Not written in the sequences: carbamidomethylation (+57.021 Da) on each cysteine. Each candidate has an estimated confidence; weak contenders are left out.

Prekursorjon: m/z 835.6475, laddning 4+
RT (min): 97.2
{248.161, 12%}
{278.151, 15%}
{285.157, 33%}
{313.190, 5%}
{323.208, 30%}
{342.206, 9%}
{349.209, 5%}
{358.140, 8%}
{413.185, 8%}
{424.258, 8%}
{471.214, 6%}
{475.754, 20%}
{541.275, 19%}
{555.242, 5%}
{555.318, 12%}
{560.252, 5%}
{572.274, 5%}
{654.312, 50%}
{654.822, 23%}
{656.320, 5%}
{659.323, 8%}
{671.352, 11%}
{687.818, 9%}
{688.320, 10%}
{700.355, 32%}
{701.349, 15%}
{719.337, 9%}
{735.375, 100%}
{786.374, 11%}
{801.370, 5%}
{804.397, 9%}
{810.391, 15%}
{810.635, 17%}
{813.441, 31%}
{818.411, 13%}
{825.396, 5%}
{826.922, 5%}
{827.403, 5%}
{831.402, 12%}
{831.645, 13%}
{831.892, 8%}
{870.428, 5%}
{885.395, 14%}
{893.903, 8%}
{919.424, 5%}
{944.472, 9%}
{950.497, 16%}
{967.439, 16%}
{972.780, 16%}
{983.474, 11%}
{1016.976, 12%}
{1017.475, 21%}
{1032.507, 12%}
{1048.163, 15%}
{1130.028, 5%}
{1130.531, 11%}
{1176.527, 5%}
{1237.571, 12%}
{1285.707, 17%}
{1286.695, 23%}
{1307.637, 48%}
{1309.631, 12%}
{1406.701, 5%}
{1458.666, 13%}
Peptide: TPPKPVDEDEEHPEWFVPEMHLSTYTTK
Conf.: very likely, 90%
Molecular formula: C151H219N35O49S
Calculated mass: 3338.5442 Da
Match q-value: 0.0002
Observed mass: 3338.561 Da
Residues the ladder does not order: P2-K4, P5-E11, P13-E14, P18-E19, S23-Y25, T27-K28
Fragment annotation: y2 = 248.161, b3-18 = 278.151, internal-PPK = 323.208, y3 = 349.209, internal-PEW = 413.185, b4 = 424.258, y8^2 = 475.754, y9^2 = 541.275, internal-PEWF = 560.252, internal-PEWFV = 659.323, b12^2 = 687.818, b12^2 13C = 688.320, y6 = 700.355, y27^4 = 810.391, y27^4 13C = 810.635, y7 = 813.441, precursor-17^4 = 831.402, precursor-17^4 13C = 831.645, precursor-17^4 13C2 = 831.892, y14^2 = 870.428, b15-17^2 = 885.395, b15^2 = 893.903, y8 = 950.497, b16^2 = 967.439, y24^3 = 972.780, y16^2 = 983.474, b17^2 = 1016.976, b17^2 13C = 1017.475, b19^2 = 1130.028, b19^2 13C = 1130.531, b11 = 1237.571, y11 = 1307.637, y12 = 1406.701, y24^2 = 1458.666

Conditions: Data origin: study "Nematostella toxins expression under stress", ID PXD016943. Species of origin: Nematostella vectensis. The sample: material: whole polyps (3 females pooled); strain: North Carolina population; treatment: control (20 °C, normal conditions). Proteins were cut into peptides with trypsin. Instrument: Q Exactive, HCD.